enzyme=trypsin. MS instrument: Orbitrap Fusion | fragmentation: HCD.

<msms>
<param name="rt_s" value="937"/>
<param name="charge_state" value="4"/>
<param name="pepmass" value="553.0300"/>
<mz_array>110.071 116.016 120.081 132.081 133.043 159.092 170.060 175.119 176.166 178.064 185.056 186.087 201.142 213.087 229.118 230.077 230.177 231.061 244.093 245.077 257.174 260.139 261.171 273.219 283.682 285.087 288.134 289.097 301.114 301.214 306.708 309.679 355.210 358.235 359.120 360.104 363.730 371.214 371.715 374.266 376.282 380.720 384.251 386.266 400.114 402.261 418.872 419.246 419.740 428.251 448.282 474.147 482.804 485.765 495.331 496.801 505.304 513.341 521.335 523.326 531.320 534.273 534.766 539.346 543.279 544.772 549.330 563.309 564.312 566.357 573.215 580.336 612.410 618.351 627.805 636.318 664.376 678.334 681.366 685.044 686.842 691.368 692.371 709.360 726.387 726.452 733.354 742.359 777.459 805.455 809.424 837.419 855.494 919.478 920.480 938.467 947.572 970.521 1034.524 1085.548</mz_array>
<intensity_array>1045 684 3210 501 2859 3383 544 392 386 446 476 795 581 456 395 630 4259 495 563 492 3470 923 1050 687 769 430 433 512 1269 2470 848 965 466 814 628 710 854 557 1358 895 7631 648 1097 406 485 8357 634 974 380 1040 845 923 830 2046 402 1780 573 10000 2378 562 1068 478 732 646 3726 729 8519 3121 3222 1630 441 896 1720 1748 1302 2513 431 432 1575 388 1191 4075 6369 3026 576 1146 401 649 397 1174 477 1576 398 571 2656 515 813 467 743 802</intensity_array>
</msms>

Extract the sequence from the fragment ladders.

The precursor at m/z 553.0300, charge 4+, has a neutral mass of 2208.091 Da.

In the y series, reading runs from the C-terminus and begins at water plus a proton (19.018):
y1 376.282: +357.264 = K(+229.16)
y2 513.341: +137.059 = H
y3 612.410: +99.069 = V
y4 726.452: +114.042 = N
y5 855.494: +129.042 = E
y6 970.521: +115.027 = D
y7 1085.548: +115.027 = D
Step from the last y ion to MH+: 1123.55 = a gap, not read here

b ladder, starting at 1.007 for a proton, read from the N-terminus:
b1 301.214: +300.207 = A with the terminal +229.16
b2 402.261: +101.047 = T
b3 549.330: +147.069 = F
b4 709.360: +160.030 = C(+57.02)
b5 837.419: +128.059 = Q
b6 938.467: +101.048 = T

b 938.467 plus y 1085.548 differs from the neutral mass plus two protons by 186.09 = W

The matched peptide is (+229.16)-ATFC(+57.02)QTWDDENVHK(+229.16), calculated mass 2208.068 Da.

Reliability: confident, 99%
Marked peaks:
y2 513.341
b3 549.330
b2 402.261
y1 376.282
y7 2+ 543.279
y2 2+ 257.174
W immonium 159.092
F immonium 120.081
b4 709.360
C(cam) immonium 133.043
y8 2+ 636.318
b1 301.214
a3 521.335
y6 2+ 485.765
y3 612.410
b5 837.419
a4 681.366
y8-NH3 2+ 627.805
y9 2+ 686.842
y4 726.452
b2-H2O 384.251
b3-H2O 531.320
H immonium 110.071
y5 2+ 428.251
y5-H2O 2+ 419.246
internal TW-CO 260.139
internal DDEN 474.147
a2 374.266
y4 2+ 363.730
y3 2+ 306.708
y7 1085.548
y7-NH3 2+ 534.766
internal DDE 360.104
a1 273.219
y10-NH3 2+ 742.359
internal DEN 359.120
internal EN 244.093
b6 938.467
internal C(+57.02)Q 289.097
internal DD 231.061
internal DE 245.077
y7-H2O 2+ 534.273
a5 809.424
y6 970.521
internal TW 288.134
y9-NH3 2+ 678.334
y2-H2O 495.331
y5 855.494
y5-NH3 2+ 419.740